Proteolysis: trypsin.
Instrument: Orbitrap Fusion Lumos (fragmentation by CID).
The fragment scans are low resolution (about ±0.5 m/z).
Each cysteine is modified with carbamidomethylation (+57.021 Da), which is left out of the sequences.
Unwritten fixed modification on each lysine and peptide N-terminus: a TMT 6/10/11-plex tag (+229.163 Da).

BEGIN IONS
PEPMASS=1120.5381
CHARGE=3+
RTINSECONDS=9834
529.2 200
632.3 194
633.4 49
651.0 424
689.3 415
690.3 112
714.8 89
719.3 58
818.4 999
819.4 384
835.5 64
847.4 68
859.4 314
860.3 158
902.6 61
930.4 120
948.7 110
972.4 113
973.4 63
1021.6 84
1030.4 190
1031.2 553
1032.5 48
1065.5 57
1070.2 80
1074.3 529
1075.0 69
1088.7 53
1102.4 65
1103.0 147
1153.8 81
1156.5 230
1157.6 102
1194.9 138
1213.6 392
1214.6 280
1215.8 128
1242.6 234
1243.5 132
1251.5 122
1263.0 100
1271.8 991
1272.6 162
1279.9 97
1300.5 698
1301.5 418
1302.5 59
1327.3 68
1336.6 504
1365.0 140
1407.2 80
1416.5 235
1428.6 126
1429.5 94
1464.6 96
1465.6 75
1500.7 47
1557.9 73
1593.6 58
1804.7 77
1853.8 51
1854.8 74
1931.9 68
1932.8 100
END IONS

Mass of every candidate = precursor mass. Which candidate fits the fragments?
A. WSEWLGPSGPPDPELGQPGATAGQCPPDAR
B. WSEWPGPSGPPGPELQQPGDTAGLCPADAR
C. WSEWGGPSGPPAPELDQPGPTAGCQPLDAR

B, i.e. WSEWPGPSGPPGPELQQPGDTAGLCPADAR. b and y ions matched to peaks: 8 for A, 23 for B and 10 for C.

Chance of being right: 99%
Peak labels: 529.2 -> y5; 632.3 -> b3; 633.4 -> b3 isotope; 651.0 -> y13++; 689.3 -> y6; 690.3 -> y6 isotope; 714.8 -> y14++; 818.4 -> b4; 819.4 -> b4 isotope; 835.5 -> y16++; 859.4 -> y8; 860.3 -> y8 isotope; 902.6 -> b15++; 930.4 -> y9; 948.7 -> y18++; 972.4 -> b6; 973.4 -> b6 isotope; 1021.6 -> b17-H2O++; 1030.4 -> b17++; 1070.2 -> b18-H2O++; 1074.3 -> y21++; 1103.0 -> y22++; 1156.5 -> b8; 1157.6 -> b8 isotope; 1194.9 -> y24++; 1213.6 -> b9; 1214.6 -> b9 isotope; 1242.6 -> b22-H2O++ or b22-NH3++; 1251.5 -> b22++; 1263.0 -> y26-NH3++ or y26-H2O++; 1271.8 -> y26++; 1279.9 -> b23++; 1300.5 -> y13; 1301.5 -> y13 isotope; 1327.3 -> b24-H2O++; 1336.6 -> b24++; 1365.0 -> y27++; 1407.2 -> b25-H2O++; 1416.5 -> b25++; 1428.6 -> y14; 1429.5 -> y14 isotope; 1464.6 -> b12 or b26++; 1500.7 -> b27++; 1557.9 -> b28++; 1931.9 -> b16